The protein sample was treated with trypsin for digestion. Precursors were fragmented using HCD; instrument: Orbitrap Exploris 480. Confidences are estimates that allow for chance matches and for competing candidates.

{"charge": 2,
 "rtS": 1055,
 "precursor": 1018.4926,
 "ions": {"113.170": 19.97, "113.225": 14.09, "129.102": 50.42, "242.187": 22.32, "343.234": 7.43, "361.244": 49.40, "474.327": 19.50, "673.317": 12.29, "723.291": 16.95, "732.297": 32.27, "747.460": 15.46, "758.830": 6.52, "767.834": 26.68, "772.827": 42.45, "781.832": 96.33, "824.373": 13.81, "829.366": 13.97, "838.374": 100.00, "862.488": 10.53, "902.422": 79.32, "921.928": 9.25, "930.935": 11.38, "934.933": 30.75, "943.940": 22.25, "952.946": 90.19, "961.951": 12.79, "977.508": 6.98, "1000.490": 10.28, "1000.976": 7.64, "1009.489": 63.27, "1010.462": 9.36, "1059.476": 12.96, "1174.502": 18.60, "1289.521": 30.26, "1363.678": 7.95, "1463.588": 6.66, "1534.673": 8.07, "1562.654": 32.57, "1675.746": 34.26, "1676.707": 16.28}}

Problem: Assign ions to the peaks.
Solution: 838.374 is b16^2; 781.832 is b15^2; 952.946 is b18^2; 902.422 is b17^2; 1009.489 is prec-18^2; 361.244 is y3; 772.827 is b15-18^2; 1675.746 is b16; 1562.654 is b15; 732.297 is b14^2; 1289.521 is b12; 242.187 is int IK; 943.940 is b18-18^2; 474.327 is y4; 1174.502 is b11; 723.291 is b14-18^2; 747.460 is y7; 829.366 is b16-18^2; 1059.476 is b10; 673.317 is b7; 862.488 is y8; 1363.678 is y12; 343.234 is y3-18; 977.508 is y9; 1463.588 is b14

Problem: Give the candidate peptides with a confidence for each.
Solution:
#1 KAASAEDRDDDDSSVIKTI	99%